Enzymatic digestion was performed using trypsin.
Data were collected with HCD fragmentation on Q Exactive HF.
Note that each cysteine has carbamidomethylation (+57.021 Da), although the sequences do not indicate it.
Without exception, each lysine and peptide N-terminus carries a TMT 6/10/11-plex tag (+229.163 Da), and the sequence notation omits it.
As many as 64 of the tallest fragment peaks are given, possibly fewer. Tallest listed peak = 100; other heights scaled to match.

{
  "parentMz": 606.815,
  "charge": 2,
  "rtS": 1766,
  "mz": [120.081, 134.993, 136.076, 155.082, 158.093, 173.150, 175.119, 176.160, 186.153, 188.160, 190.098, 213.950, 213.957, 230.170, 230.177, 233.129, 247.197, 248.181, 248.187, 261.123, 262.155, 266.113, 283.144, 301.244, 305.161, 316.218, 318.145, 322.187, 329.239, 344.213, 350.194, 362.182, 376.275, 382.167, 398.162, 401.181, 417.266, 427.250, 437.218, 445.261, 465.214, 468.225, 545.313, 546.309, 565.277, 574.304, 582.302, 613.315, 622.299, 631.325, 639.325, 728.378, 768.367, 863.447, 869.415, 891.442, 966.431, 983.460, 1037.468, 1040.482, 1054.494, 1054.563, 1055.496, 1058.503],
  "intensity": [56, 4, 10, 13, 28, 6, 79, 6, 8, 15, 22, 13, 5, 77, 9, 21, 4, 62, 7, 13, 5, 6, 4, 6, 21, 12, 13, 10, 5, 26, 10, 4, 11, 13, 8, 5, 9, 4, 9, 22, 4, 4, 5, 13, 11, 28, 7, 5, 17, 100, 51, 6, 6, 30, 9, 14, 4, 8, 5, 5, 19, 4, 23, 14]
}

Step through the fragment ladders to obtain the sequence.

Precursor (2+) at m/z 606.815: neutral mass 1211.615 Da.

Reading the y ions from the C-terminus, with water plus a proton (19.018) as the start:
y1 175.119: +156.101 = R
y2 322.187: +147.068 = F
y4 582.302: +260.115 = possibly L/I + M(+15.99), or P + Y (order not shown)
y5 639.325: +57.023 = G
y6 768.367: +129.042 = E
y7 869.415: +101.048 = T
Interval from the last y ion to the full peptide (MH+): 343.21 = N with the terminal +229.16

With a proton (1.007) as the starting point, the b ladder from the N-terminus reads:
b1 344.213: +343.206 = N with the terminal +229.16
b2 445.261: +101.048 = T
b3 574.304: +129.043 = E
b4 631.325: +57.021 = G
b5 728.378: +97.053 = P
b6 891.442: +163.064 = Y
The last b ion falls 303.17 short of MH+ minus water, which corresponds to possibly F + R (order not shown)

The peptide comes out as NTEGPYFR, calculated mass 1211.614 Da.

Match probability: 99%
Matched peaks: 631.325 -> b4, 175.119 -> y1, 230.170 -> intact tag, 120.081 -> imm F, 639.325 -> y5, 863.447 -> a6, 574.304 -> b3, 158.093 -> y1-17, 344.213 -> b1, 445.261 -> b2, 233.129 -> internal-PY-28, 305.161 -> y2-17, 622.299 -> y5-17, 891.442 -> b6, 546.309 -> a3, 155.082 -> internal-GP, 261.123 -> internal-PY, 318.145 -> internal-GPY, 316.218 -> a1, 565.277 -> y4-17, 322.187 -> y2, 136.076 -> imm Y, 417.266 -> a2, 869.415 -> y7, 582.302 -> y4, 768.367 -> y6, 728.378 -> b5, 613.315 -> b4-18, 283.144 -> y4-17^2, 465.214 -> internal-GPYF, 427.250 -> b2-18, 468.225 -> y3-17